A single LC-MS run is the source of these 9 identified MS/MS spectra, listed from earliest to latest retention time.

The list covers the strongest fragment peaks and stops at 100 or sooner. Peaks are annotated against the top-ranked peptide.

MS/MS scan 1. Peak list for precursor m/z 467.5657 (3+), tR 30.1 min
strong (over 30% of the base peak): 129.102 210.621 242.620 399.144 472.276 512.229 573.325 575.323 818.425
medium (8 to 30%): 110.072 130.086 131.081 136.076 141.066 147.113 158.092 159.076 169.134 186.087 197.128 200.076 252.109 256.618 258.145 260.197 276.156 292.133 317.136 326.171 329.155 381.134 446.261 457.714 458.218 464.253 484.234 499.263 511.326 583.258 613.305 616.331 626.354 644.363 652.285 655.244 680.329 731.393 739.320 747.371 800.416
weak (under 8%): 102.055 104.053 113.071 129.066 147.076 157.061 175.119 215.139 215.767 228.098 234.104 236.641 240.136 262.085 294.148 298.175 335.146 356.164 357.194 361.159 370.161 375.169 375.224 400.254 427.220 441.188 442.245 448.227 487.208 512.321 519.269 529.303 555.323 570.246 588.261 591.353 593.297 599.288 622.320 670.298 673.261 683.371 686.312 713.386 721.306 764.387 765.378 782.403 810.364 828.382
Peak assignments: y1 = 147.113, y2 = 276.156, y3 = 375.224, y4 = 472.276, y4++ = 236.641, y5 = 573.325, y6 = 644.363, y7 = 731.393, y8 = 818.425, b2 = 252.109, b3 = 399.144, b3++ = 200.076, b4 = 512.229, b4++ = 256.618, b5++ = 292.133, b6 = 670.298, y1-H2O = 129.102, y1-NH3 = 130.086, y2-H2O = 258.145, y6-H2O = 626.354, y7-H2O = 713.386, y7-H2O++ = 357.194, y8-H2O = 800.416, b3-CH4SO = 335.146, b3-H2O = 381.134, b4-CH4SO = 448.227, b5-CH4SO = 519.269, b6-H2O = 652.285, b7-H2O = 739.320, b7-H2O++ = 370.161, b8-H2O = 810.364, a4 = 484.234, internal AS-CO = 131.081, internal AS-H2O = 141.066, internal AS = 159.076, internal PV-CO = 169.134, internal PV = 197.128, internal NM(ox) = 262.085, internal TPV = 298.175, internal PVE = 326.171, internal NM(ox)I = 375.169, internal TPVE = 427.220, imm. E = 102.055, imm. M = 104.053, imm. H = 110.072
Call: HNM(ox)IASSATPVEK, firm
Mass error: -0.9 ppm; Explained intensity: 59%
Another precursor seems to contribute: RGDIGNTSAM(ox)YAK/3 at m/z 467.23, with b3 = 329.155, b5 = 499.263, y5 = 599.288, b6 = 613.305

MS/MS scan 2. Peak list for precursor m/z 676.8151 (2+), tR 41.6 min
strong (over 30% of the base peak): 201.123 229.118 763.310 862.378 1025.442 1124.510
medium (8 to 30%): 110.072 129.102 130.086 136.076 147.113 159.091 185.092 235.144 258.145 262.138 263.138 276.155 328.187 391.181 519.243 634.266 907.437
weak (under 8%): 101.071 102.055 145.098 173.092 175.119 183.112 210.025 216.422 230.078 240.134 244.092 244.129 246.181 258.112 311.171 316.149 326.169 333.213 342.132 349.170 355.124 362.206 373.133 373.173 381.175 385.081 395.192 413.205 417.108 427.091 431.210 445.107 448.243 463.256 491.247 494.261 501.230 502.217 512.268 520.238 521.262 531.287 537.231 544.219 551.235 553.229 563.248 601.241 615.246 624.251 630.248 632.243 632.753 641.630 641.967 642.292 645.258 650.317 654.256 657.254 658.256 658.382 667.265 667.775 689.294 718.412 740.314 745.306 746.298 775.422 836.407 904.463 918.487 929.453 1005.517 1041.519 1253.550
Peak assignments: y1 = 147.113, y2 = 262.138, y3 = 391.181, y4 = 519.243, y5 = 634.266, y6 = 763.310, y7 = 862.378, y8 = 1025.442, y9 = 1124.510, y10 = 1253.550, b2 = 229.118, b3 = 328.187, b4 = 491.247, y1-H2O = 129.102, y1-NH3 = 130.086, y2-H2O = 244.129, y3-H2O = 373.173, y4-H2O = 501.230, y4-NH3 = 502.217, y6-H2O = 745.306, a2 = 201.123, a4 = 463.256, internal VY-CO = 235.144, internal DQ = 244.092, internal VY = 263.138, internal EDQ-H2O = 355.124, internal VYV = 362.206, internal EDQ = 373.133, imm. Q = 101.071, imm. E = 102.055, imm. Y = 136.076
Call: VEVYVEDQEDK, firm
Mass error: +1.0 ppm; Explained intensity: 65%

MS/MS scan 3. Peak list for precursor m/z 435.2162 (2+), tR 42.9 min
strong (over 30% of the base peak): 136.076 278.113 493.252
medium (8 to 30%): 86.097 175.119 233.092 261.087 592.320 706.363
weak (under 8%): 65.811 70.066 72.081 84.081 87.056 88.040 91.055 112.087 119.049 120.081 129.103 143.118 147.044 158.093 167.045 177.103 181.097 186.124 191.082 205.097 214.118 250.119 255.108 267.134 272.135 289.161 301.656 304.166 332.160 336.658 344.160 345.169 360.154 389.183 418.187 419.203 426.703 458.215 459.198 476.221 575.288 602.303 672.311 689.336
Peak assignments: y1 = 175.119, y2 = 289.161, y4 = 493.252, y5 = 592.320, y6 = 706.363, b2 = 278.113, y1-NH3 = 158.093, y2-NH3 = 272.135, y3-NH3 = 419.203, y4-NH3 = 476.221, y5-NH3 = 575.288, y6-NH3 = 689.336, y6-NH3++ = 345.169, b2-NH3 = 261.087, b3-NH3 = 360.154, a2 = 250.119, parent-NH3++ = 426.703, internal GF-CO = 177.103, internal NV-CO = 186.124, internal GF = 205.097, internal NV = 214.118, internal VGF = 304.166, imm. V = 72.081, imm. N = 87.056, imm. R-NH3 = 112.087, imm. F = 120.081, imm. Y = 136.076
Call: YNVGFNR, firm
Mass error: -1.5 ppm; Explained intensity: 80%

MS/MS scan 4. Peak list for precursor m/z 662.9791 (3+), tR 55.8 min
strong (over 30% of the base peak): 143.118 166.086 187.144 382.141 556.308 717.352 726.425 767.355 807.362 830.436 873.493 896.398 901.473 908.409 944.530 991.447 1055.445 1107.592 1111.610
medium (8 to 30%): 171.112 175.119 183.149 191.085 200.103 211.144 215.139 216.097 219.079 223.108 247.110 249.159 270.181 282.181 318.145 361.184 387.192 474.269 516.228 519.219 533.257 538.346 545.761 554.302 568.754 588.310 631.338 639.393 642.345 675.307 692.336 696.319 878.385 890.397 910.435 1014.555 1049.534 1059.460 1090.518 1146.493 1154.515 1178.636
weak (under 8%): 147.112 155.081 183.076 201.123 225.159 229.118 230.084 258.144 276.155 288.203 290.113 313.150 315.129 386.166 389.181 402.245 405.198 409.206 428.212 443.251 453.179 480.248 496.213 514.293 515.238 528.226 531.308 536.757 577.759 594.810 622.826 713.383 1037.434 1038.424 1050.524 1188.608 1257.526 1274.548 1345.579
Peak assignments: y1 = 147.112, y2 = 276.155, y3 = 405.198, y4 = 533.257, y5 = 696.319, y6 = 767.355, y7 = 896.398, y8 = 1059.460, y9 = 1146.493, y10 = 1274.548, y11 = 1345.579, b2 = 215.139, b4 = 443.251, b6 = 642.345, b7 = 713.383, y2-H2O = 258.144, y3-H2O = 387.192, y4-NH3 = 516.228, y7-H2O = 878.385, y10-NH3 = 1257.526, a2 = 187.144
Call: TILDAQAQSYEAYQEEK, firm
Mass error: -3.2 ppm; Explained intensity: 19%
Another precursor seems to contribute: M(ox)AYAFSTHILR/2 at m/z 663.34, with y1 = 175.119, b2 = 219.079, y2 = 288.203, b3 = 382.141, b4 = 453.179, y4 = 538.346, y5 = 639.393, y6 = 726.425, y7 = 873.493, y8 = 944.530, y9 = 1107.592, y10 = 1178.636

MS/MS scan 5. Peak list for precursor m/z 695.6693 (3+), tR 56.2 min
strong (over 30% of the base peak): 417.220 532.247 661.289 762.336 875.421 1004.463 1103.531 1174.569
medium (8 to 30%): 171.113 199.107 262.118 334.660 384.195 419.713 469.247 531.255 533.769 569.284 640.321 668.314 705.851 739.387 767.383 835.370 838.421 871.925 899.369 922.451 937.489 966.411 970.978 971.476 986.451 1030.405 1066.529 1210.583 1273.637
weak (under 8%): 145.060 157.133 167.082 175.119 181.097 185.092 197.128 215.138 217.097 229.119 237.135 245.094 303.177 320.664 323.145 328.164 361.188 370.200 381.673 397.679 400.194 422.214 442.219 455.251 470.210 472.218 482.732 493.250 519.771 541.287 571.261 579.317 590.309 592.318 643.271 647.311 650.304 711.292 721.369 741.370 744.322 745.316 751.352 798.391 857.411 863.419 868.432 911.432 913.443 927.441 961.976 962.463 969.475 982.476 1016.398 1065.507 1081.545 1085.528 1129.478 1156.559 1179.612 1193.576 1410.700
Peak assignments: y1 = 175.119, y2 = 303.177, y3 = 417.220, y4 = 532.247, y5 = 661.289, y6 = 762.336, y6++ = 381.673, y7 = 875.421, y8 = 1004.463, y9 = 1103.531, y10 = 1174.569, y11 = 1273.637, y12 = 1410.700, y12++ = 705.851, y14++ = 798.391, y15++ = 871.925, y16++ = 922.451, y17++ = 970.978, b2 = 145.060, b9 = 911.432, b10 = 982.476, b11 = 1081.545, b12 = 1210.583, y3-NH3 = 400.194, y6-H2O = 744.322, y6-NH3 = 745.316, y7-H2O = 857.411, y8-H2O = 986.451, y9-H2O = 1085.528, y10-H2O = 1156.559, y15-NH3++ = 863.419, y16-H2O++ = 913.443, y17-H2O++ = 961.976, y17-NH3++ = 962.463, b5-H2O = 472.218, b8-H2O++ = 397.679, b10-H2O++ = 482.732, internal SP-H2O = 167.082, internal VA = 171.113, internal PT-H2O = 181.097, internal SP = 185.092, internal LT-H2O = 197.128, internal PT = 199.107, internal LT = 215.138, internal VE = 229.119, internal HV = 237.135, internal GQH = 323.145, internal GQHV = 422.214, internal PTFGQ = 531.255, internal PTFGQH = 668.314, y17++ M+1 = 971.476
Call: GSPTFGQHVAVELTEDNQR, firm
Mass error: -3.0 ppm; Explained intensity: 65%
Another precursor seems to contribute: FNVMGMSTNSM(ox)R/2 at m/z 695.80, with b2 = 262.118, b3 = 361.188, y8 = 899.369, y9 = 1030.405, y10 = 1129.478

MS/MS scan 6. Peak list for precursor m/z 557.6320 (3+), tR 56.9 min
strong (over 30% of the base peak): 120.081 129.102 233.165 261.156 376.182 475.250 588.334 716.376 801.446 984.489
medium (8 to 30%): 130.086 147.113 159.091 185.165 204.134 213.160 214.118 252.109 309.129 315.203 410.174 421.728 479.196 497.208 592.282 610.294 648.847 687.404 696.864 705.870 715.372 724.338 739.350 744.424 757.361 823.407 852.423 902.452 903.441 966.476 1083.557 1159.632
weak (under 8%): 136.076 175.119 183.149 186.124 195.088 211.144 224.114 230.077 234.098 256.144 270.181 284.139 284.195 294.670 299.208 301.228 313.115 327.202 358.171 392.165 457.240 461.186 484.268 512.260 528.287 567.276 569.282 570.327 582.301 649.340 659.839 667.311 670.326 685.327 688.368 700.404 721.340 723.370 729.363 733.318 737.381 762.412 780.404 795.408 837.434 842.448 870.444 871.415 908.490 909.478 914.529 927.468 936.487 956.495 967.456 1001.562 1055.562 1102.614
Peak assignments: y1 = 147.113, y2 = 204.134, y4 = 376.182, y5 = 475.250, y6 = 588.334, y6++ = 294.670, y7 = 687.404, y8 = 744.424, y9 = 801.446, y10 = 914.529, y11 = 1001.562, y12 = 1102.614, y13 = 1159.632, y14++ = 648.847, y17++ = 762.412, b5 = 512.260, b6 = 569.282, b7 = 670.326, b8 = 757.361, b9 = 870.444, b10 = 927.468, b11 = 984.489, b12 = 1083.557, b15++ = 705.870, y1-H2O = 129.102, y1-NH3 = 130.086, y2-H2O = 186.124, y4-H2O = 358.171, y5-H2O = 457.240, y6-H2O = 570.327, b8-H2O = 739.350, b11-H2O = 966.476, b15-H2O++ = 696.864, a2 = 233.165, a5 = 484.268, a8 = 729.363, a9 = 842.448, a11 = 956.495, a12 = 1055.562, internal VI-CO = 185.165, internal GH = 195.088, internal VI = 213.160, internal GGV = 214.118, internal DGG = 230.077, internal GGH = 252.109, internal GVI = 270.181, internal GGHG = 309.129, internal LGGV = 327.202, imm. F = 120.081
Call: FIGGHGTSLGGVIVDGGK, firm
Mass error: -2.7 ppm; Explained intensity: 68%

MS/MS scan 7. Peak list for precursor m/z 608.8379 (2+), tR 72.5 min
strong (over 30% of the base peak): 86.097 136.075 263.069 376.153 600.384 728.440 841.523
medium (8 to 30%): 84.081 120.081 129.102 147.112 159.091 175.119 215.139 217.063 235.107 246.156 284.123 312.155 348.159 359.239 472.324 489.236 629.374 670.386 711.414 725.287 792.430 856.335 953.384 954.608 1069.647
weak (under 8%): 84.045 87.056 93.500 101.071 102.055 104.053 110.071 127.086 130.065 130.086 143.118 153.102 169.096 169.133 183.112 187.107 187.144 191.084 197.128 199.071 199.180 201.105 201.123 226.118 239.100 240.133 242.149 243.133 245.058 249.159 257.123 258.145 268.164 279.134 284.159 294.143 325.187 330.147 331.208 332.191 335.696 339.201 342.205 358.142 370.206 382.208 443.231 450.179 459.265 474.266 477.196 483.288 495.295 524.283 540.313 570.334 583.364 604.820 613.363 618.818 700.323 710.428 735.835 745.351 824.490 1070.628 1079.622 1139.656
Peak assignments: y1 = 175.119, y2 = 246.156, y3 = 359.239, y4 = 472.324, y5 = 600.384, y6 = 728.440, y7 = 841.523, y8 = 954.608, b2 = 263.069, b3 = 376.153, b4 = 489.236, b6 = 745.351, y6-NH3 = 711.414, y7-NH3 = 824.490, b2-CH4SO = 199.071, b2-H2O = 245.058, b3-CH4SO = 312.155, b3-H2O = 358.142, a3 = 348.159, internal LQ = 242.149, internal QQ = 257.123, internal LQQ = 370.206, internal LLQQ = 483.288, imm. Q-NH3 = 84.045, imm. L/I = 86.097, imm. Q = 101.071, imm. M = 104.053
Call: M(ox)DLLQQIIAR, firm
Mass error: -2.7 ppm; Explained intensity: 58%

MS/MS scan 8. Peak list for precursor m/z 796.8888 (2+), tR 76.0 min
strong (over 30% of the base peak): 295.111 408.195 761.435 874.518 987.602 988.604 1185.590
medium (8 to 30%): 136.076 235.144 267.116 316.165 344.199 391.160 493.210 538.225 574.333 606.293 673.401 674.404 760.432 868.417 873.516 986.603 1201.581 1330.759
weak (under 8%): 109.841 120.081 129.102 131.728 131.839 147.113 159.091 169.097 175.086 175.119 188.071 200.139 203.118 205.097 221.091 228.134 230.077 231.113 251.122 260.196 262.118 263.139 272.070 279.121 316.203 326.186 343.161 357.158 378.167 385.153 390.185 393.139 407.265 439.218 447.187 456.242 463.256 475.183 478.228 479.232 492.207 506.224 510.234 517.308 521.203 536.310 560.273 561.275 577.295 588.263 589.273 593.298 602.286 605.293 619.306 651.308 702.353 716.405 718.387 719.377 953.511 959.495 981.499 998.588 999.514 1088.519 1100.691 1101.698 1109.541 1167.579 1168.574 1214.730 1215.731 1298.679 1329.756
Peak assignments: y1 = 205.097, y5 = 716.405, y7 = 959.495, y9 = 1185.590, y9++ = 593.298, y10 = 1298.679, b2 = 295.111, b3 = 408.195, y9-H2O = 1167.579, y9-NH3 = 1168.574, b2-CH4SO = 231.113, b3-CH4SO = 344.199, b3-H2O = 390.185, a2 = 267.116, imm. F = 120.081, imm. W = 159.091
Call: M(ox)FIPENERLELW, firm
Mass error: -4.7 ppm; Explained intensity: 29%
Another precursor seems to contribute: VYDNILLSVGTAGIR/2 at m/z 795.95, with y1 = 175.119, b2 = 263.139, b3 = 378.167, b4 = 492.207, y5 = 517.308, y6 = 574.333, b5 = 605.293, y7 = 673.401, y8 = 760.432, y9 = 873.516, y10 = 986.603

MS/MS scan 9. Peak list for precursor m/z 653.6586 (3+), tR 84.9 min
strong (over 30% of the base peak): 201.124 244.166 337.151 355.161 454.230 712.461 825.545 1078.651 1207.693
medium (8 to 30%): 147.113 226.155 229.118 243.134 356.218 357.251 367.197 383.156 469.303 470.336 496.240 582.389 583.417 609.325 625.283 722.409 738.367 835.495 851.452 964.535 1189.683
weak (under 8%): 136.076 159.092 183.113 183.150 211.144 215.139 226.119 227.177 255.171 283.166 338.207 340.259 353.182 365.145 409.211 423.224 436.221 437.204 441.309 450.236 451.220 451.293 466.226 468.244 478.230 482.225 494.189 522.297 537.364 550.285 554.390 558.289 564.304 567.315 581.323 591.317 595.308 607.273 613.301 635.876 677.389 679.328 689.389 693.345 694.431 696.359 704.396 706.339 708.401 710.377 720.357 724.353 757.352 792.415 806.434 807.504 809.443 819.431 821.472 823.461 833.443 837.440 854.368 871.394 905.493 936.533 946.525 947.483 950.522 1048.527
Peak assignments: y1 = 147.113, y4 = 466.226, y5 = 613.301, y7 = 757.352, y8 = 871.394, b6 = 689.389, y8-NH3 = 854.368, b5-H2O = 558.289, imm. Y = 136.076, imm. W = 159.092
Call: TPLTYIVNWNGSFFGDK, good
Mass error: -1.8 ppm; Explained intensity: 3%

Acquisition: Sample organism: Segatella baroniae B14. Conditions of this sample: strain: B14; material: cells; medium: M2-B. For digestion, trypsin was used. Instrument: Q Exactive HF; fragmentation: HCD.